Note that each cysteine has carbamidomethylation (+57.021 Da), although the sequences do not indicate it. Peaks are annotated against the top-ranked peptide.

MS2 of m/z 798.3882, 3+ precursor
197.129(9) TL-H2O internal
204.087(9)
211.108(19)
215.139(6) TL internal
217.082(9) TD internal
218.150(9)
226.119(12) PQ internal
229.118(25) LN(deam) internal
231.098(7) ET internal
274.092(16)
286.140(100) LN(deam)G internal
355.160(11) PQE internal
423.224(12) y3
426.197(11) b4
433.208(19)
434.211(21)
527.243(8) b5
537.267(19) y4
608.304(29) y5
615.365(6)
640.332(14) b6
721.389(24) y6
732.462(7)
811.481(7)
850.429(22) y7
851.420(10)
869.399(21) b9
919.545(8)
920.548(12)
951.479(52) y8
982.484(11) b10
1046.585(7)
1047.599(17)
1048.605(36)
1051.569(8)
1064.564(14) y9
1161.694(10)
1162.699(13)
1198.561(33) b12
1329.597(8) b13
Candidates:
- APQETLN(deam)GGITDMLTELANFEK (99%)
Modifications: deamidation on N7; Formula: C103H165N25O38S; Precursor error: -1.7 ppm; Share of listed intensity explained: 66%; From protein: DNA polymerase beta (POLB, P06746); Position in protein: 6-27; Taxon: Homo sapiens; Observed mass: 2392.143 Da; Residues the ladder does not order: A1-E4, N7-G9, T11-D12, F20-K22

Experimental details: The sample was sourced from Homo sapiens. Sample details: material: cell line; strain: JHOS4. The protease used was trypsin. Peptides were fragmented with HCD.